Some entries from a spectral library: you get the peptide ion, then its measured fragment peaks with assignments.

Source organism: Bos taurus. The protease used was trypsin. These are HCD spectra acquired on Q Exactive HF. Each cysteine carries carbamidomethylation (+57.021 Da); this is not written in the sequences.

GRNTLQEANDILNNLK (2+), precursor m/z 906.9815
	(216.467 | 100)
	(1099.506 | 92) "b10"
	(1325.675 | 76) "b12"
	(601.370 | 62) "y5"
	(488.285 | 61) "y4"
	(714.450 | 56) "y6"
	(1212.601 | 53) "b11"
	(147.112 | 52) "y1"
	(374.240 | 47) "y3"
	(898.465 | 46) "p-NH3++"
	(260.196 | 44) "y2"
	(670.365 | 35) "b6"
	(1439.714 | 31) "b13"
	(228.135 | 31) "LN internal"
	(799.405 | 31) "b7"
	(471.257 | 28) "y4-NH3"
	(342.178 | 27) "LNN internal"
	(304.106 | 27)
	(1553.757 | 25) "b14"
	(200.140 | 24) "LN-CO internal"
	(759.451 | 24)
	(836.466 | 24)
	(1014.544 | 20) "y9"
	(229.093 | 20) "NN internal"
	(357.214 | 19) "y3-NH3"
	(870.433 | 19) "b8"
	(777.388 | 18) "b14++"
	(834.429 | 18) "b15++ isotope"
	(216.446 | 18)
	(542.308 | 18) "b5"
	(237.134 | 17)
	(304.142 | 16)
	(984.492 | 16) "b9"
	(768.874 | 15) "b14-NH3++"
	(606.804 | 15) "b11++"
	(1667.860 | 14)
	(1504.032 | 14)
	(833.928 | 14) "b15++"
	(1297.675 | 14)
	(1096.556 | 13)
Match confidence: confident

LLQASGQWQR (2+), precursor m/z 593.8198
	(216.285 | 100)
	(175.119 | 92) "y1"
	(832.409 | 84) "y7"
	(761.368 | 75) "y6"
	(199.181 | 69) "a2"
	(960.455 | 66) "y8"
	(171.113 | 66)
	(217.273 | 63)
	(169.134 | 63)
	(304.130 | 59)
	(355.071 | 55)
	(217.252 | 53)
	(197.128 | 41)
	(790.853 | 35)
	(704.395 | 34)
	(741.323 | 31)
	(661.308 | 30)
	(147.113 | 29)
	(1018.553 | 28)
	(674.342 | 28) "y5"
	(199.107 | 27)
	(217.294 | 27)
	(740.819 | 26)
	(660.806 | 26)
	(216.315 | 26)
	(791.420 | 25)
	(943.439 | 25) "y8-NH3"
	(833.402 | 25)
	(155.082 | 24)
	(227.176 | 23) "b2"
	(575.299 | 22)
	(216.251 | 22)
	(790.362 | 21)
	(904.510 | 19)
	(357.163 | 19)
	(283.139 | 18)
	(766.817 | 18)
	(183.113 | 18)
	(474.301 | 18)
	(212.103 | 17)
Match confidence: confident

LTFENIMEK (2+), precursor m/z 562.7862
	(217.632 | 100)
	(187.144 | 66) "a2"
	(910.438 | 57) "y7"
	(304.118 | 41)
	(215.139 | 40) "b2"
	(142.123 | 38)
	(407.196 | 28) "y3"
	(175.119 | 27)
	(197.128 | 23) "b2-H2O"
	(763.364 | 21) "y6"
	(169.134 | 18)
	(1011.495 | 17)
	(634.323 | 16) "y5"
	(152.106 | 15)
	(258.148 | 14) "y2-H2O"
	(147.113 | 14) "y1"
	(244.164 | 12)
	(157.970 | 11)
	(152.626 | 11)
	(145.242 | 11)
Match confidence: confident